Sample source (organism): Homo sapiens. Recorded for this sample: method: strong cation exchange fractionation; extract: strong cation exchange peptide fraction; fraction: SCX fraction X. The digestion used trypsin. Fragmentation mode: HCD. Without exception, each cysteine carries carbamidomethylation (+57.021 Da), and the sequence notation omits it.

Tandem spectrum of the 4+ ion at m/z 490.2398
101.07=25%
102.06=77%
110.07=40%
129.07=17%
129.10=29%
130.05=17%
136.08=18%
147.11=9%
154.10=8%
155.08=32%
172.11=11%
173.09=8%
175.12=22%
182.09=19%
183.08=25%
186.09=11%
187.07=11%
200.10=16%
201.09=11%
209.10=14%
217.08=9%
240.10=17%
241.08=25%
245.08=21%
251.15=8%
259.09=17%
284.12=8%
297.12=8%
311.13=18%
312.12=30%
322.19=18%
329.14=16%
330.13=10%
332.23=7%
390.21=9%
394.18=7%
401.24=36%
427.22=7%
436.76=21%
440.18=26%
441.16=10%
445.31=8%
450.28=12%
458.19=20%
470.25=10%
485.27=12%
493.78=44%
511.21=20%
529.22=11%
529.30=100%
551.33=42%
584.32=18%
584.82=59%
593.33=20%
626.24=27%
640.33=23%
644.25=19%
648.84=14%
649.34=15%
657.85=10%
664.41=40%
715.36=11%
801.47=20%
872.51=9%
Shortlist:
* QAEEADEQANAHLTKFR 0.99
PTMs: none; Error: +0.6 ppm; Share of listed intensity explained: 83%
What each peak is:
101.07=25% <a1>
102.06=77% <immonium E>
110.07=40% <immonium H>
129.07=17% <?>
129.10=29% <?>
130.05=17% <?>
136.08=18% <?>
147.11=9% <?>
154.10=8% <?>
155.08=32% <?>
172.11=11% <a2>
173.09=8% <AE-28 internal>
175.12=22% <y1>
182.09=19% <b2-18>
183.08=25% <b2-17>
186.09=11% <AN internal>
187.07=11% <AD internal>
200.10=16% <b2>
201.09=11% <AE internal>
209.10=14% <AH internal>
217.08=9% <DE-28 internal>
240.10=17% <?>
241.08=25% <EE-18 internal>
245.08=21% <DE internal>
251.15=8% <HL internal>
259.09=17% <EE internal>
284.12=8% <?>
297.12=8% <?>
311.13=18% <b3-18>
312.12=30% <b3-17>
322.19=18% <y2>
329.14=16% <b3>
330.13=10% <AEE internal>
332.23=7% <?>
390.21=9% <?>
394.18=7% <ANAH internal>
401.24=36% <y6^2>
427.22=7% <?>
436.76=21% <y7^2>
440.18=26% <b4-18>
441.16=10% <b4-17>
445.31=8% <?>
450.28=12% <y3>
458.19=20% <b4>
470.25=10% <?>
485.27=12% <y8-17^2>
493.78=44% <y8^2>
511.21=20% <b5-18>
529.22=11% <b5>
529.30=100% <y9^2>
551.33=42% <y4>
584.32=18% <y10-18^2>
584.82=59% <y10-17^2>
593.33=20% <y10^2>
626.24=27% <b6-18>
640.33=23% <?>
644.25=19% <b6>
648.84=14% <y11-18^2>
649.34=15% <y11-18^2 M+1>
657.85=10% <y11^2>
664.41=40% <y5>
715.36=11% <y12^2>
801.47=20% <y6>
872.51=9% <y7>